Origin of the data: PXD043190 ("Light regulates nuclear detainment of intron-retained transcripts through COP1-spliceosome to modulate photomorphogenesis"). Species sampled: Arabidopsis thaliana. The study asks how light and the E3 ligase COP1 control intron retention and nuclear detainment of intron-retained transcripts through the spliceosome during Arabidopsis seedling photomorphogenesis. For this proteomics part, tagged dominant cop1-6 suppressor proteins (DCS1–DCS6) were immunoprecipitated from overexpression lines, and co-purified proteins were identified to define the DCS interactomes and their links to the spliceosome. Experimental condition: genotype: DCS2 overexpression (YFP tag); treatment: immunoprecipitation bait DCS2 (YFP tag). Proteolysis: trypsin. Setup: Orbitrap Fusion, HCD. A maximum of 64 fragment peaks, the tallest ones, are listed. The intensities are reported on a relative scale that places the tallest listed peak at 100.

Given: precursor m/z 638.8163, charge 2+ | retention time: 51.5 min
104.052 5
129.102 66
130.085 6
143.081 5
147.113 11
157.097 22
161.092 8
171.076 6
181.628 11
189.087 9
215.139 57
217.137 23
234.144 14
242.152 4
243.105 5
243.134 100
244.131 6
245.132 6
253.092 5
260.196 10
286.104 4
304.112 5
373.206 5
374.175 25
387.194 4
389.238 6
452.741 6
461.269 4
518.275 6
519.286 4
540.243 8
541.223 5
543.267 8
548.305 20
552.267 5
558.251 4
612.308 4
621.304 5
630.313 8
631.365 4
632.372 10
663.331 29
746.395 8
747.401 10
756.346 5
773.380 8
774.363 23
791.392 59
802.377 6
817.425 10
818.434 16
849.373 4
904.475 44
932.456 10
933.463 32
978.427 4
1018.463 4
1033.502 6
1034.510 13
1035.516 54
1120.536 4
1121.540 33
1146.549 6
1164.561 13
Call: GVSTDADLEEIK
Confidence: near certain
Formula: C53H89N13O23 | Monoisotopic mass: 1275.6194 Da | Error: -1.1 ppm | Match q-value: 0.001 | Measured neutral mass: 1275.618 Da | Specificity: one end was not made by the enzyme
Peak assignments:
129.102	a2
130.085	y1-NH3
147.113	y1
157.097	b2
244.131	b3
260.196	y2
286.104	int STD-H2O
304.112	int STD
389.238	y3
631.365	y5
746.395	y6
817.425	y7
932.456	y8
1033.502	y9
1120.536	y10